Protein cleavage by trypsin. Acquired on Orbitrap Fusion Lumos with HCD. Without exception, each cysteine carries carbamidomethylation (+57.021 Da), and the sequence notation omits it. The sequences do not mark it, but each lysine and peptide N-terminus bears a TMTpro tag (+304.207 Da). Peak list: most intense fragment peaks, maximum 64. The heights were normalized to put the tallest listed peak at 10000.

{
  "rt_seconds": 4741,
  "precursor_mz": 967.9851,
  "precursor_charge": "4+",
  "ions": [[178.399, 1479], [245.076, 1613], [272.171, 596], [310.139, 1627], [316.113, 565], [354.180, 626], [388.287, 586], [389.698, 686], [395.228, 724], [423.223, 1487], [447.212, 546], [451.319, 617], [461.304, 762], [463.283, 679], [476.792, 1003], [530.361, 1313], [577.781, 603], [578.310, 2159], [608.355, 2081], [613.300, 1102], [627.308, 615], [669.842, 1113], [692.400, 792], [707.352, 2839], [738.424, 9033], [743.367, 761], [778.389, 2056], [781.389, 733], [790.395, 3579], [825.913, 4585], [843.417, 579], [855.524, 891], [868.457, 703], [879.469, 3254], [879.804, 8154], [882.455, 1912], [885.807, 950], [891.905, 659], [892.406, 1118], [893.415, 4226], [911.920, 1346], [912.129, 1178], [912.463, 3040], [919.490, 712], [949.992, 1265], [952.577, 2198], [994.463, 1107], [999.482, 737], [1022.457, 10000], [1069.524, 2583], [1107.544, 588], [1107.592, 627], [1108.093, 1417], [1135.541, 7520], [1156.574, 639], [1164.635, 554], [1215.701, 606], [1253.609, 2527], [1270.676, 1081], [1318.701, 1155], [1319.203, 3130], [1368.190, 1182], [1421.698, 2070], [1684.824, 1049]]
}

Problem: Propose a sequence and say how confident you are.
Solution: SADEADELPPDLPKPPS(ph)PAPSSEDPGLAQPR (almost certain, 99%)

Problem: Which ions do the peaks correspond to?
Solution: DE internal 245.076; y2+ 272.171; PPD internal 310.139; ADE internal 316.113; LPPD internal 423.223; b2+ 463.283; PK internal 530.361; b3+ 578.310; y12++ 627.308; b4+ 707.352; y7+ 738.424; b5+ 778.389; PDLPK internal 855.524; y17++ 891.905; y17++ isotope 892.406; b6+ 893.415; y23+++ 912.129; y23+++ isotope 912.463; PPDLPK internal 952.577; a7+ 994.463; b7+ 1022.457; y10+ 1069.524; a8+ 1107.544; y19-H3PO4++ 1107.592; y19-H3PO4++ isotope 1108.093; b8+ 1135.541; y12+ 1253.609; y23-H3PO4++ 1318.701; y23-H3PO4++ isotope 1319.203; y14+ 1421.698; y17-H3PO4+ 1684.824

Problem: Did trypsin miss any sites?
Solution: None.

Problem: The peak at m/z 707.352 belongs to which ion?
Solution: mz=707.352; ion=b4+; description=the first 4 residues (SADE), charge 1+

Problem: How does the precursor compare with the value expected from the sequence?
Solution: +1.2 ppm, based on a calculated m/z of 967.9839.

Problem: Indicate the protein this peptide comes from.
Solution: Bromo adjacent homology domain-containing 1 protein (BAHD1, Q8TBE0), residues 85 to 115.